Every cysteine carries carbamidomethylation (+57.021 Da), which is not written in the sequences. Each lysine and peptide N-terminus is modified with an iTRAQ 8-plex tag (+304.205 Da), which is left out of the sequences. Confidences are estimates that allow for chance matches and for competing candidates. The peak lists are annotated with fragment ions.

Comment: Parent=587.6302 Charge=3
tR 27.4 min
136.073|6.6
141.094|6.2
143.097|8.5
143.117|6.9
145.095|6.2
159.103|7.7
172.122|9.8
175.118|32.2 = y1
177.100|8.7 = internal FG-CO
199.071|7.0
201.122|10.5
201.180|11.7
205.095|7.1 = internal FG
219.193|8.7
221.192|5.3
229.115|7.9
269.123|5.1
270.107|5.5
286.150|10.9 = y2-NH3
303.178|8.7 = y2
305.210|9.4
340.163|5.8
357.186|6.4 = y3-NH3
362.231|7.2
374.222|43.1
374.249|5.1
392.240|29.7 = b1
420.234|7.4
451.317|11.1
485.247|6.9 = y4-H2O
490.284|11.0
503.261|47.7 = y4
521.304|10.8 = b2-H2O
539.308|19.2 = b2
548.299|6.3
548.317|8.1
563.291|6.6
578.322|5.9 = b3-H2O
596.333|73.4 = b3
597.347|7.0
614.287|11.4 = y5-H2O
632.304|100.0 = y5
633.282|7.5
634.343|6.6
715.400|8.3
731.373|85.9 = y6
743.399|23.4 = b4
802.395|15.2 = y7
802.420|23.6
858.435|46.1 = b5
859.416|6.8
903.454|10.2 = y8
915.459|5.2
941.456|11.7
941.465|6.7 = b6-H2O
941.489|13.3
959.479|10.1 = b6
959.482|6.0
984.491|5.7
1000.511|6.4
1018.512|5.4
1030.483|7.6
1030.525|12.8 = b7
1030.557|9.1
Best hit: SFGFDTAVEEAQR
Posterior probability: 0.99
Calculated monoisotopic mass: 1759.8684 Da
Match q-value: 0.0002

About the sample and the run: The sample under study is from Arachis hypogaea. Recorded for this sample: run type: fraction series; material: shell; extract: high-pH reversed-phase peptide fraction; itraq channels: mixed treatment conditions. Digestion enzyme: trypsin. Run on TripleTOF 5600.